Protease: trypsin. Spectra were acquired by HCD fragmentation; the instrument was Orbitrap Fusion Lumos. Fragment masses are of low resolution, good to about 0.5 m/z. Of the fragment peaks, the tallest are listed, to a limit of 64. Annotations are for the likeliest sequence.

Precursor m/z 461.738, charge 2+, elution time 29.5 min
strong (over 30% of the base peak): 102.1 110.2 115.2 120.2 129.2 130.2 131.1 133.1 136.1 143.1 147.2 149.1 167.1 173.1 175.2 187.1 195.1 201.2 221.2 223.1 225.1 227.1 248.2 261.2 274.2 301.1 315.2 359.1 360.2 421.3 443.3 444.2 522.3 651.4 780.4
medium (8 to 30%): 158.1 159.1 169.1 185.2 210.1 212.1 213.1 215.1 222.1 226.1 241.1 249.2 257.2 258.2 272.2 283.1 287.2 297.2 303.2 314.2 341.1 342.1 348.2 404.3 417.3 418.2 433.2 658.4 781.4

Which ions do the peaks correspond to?
y1 (175.2); y2 (274.2); y3 (421.3); y4 (522.3); y5 (651.4); y6 (780.4); b2 (143.1); b3 (272.2); y1-NH3 (158.1); y2-NH3 (257.2); y3-NH3 (404.3); a2 (115.2); immonium F (120.2); y6 iso1 (781.4)

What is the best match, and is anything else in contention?
AAEETFVR
Posterior probability: 99%
Other contenders: n/a

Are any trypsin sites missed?
It has none.